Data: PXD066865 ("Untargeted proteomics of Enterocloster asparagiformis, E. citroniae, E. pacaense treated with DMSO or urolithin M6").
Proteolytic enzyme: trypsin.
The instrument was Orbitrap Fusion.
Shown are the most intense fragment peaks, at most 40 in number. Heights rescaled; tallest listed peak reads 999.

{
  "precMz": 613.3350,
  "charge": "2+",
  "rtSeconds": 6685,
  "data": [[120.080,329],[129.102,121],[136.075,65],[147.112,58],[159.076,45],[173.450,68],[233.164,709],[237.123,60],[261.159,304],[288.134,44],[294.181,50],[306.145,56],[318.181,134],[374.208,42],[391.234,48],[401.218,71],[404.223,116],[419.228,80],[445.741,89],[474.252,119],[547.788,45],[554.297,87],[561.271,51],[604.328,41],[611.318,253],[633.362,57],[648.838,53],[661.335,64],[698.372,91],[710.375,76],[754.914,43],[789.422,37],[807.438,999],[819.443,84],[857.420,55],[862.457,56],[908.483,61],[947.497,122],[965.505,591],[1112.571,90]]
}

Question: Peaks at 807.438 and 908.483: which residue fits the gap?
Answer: Observed 101.045, residue mass 101.048, matched to threonine (T).

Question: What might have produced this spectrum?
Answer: LFGTPVGPYFK
Assignment confidence: 99%
Lower-ranked matches: none

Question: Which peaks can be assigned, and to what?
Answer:
147.112	y1
294.181	y2
554.297	y4
611.318	y5
807.438	y7
404.223	y7^2+
908.483	y8
965.505	y9
1112.571	y10
261.159	b2
318.181	b3
419.228	b4
129.102	y1-H2O
445.741	y8-H2O^2+
947.497	y9-H2O
474.252	y9-H2O^2+
547.788	y10-H2O^2+
401.218	b4-H2O
233.164	a2
391.234	a4
604.328	precursor-H2O^2+
159.076	int GT
288.134	int FGT-H2O
306.145	int FGT
661.335	int PVGPYF
120.080	imm. F
136.075	imm. Y

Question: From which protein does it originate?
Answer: branched-chain-amino-acid transaminase (ABID13_002508, A0A3E2VCK1, Enterocloster citroniae), residues 149 to 159.

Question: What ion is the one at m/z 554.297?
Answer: The annotation at m/z 554.297 is y4, which stands for the last 4 residues (PYFK), charge 1+.

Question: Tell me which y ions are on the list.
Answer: y1, y2, y4, y5, y7, y8, y9 and y10.